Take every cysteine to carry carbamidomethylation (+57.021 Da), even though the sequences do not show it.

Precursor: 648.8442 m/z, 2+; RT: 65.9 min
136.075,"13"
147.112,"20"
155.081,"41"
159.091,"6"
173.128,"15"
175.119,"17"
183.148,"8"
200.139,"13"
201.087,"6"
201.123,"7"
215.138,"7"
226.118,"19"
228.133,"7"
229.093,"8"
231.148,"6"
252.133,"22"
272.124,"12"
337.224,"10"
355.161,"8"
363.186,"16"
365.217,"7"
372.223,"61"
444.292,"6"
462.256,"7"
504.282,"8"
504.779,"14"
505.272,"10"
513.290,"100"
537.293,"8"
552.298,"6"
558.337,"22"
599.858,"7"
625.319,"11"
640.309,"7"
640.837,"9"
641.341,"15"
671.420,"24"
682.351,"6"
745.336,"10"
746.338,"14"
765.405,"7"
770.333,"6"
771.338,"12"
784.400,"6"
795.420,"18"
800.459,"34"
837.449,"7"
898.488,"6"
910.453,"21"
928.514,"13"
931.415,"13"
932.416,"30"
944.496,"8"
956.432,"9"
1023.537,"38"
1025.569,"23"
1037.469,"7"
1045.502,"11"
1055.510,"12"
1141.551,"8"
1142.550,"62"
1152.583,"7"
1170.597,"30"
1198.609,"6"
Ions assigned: 175.119 y1, 444.292 y4, 558.337 y5, 671.420 y6, 800.459 y7, 928.514 y8, 1025.569 y9, 513.290 y9^2+, 272.124 b3, 504.282 y9-H2O^2+, 504.779 y9-NH3^2+, 355.161 int(PQE)
First choice: VGDPQELNGIVR
Chance of being right: 99%
Elemental formula: C55H93N17O19; Calculated mass: 1295.6834 Da; Bond coverage: 7 of 11; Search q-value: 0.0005; Observed mass: 1295.674 Da; Residues whose order the peaks leave open: V1-D3, G9-V11
Looks chimeric with: GPPLWEEDPGAK (2+), giving 147.112 y1, 155.081 b2, 252.133 b3, 365.217 b4, 372.223 y4, 745.336 y7, 931.415 y8, 1141.551 y10

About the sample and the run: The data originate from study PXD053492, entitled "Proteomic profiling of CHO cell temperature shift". The sample is from Cricetulus griseus. Cells were lysed in RIPA buffer with sonication, then digested with trypsin by semi-automated SP3. Peptides were separated by nano C18 reversed-phase LC with a 150 min gradient and analysed by Orbitrap DDA (top 20 HCD) in positive mode. Recorded for this sample: strain: CHO-K1 (monoclonal antibody producing); material: cells; medium: SFM-II; treatment: temperature shift to 31 °C. Proteins were cut into peptides with trypsin. Instrument = Orbitrap Eclipse; fragmentation = HCD.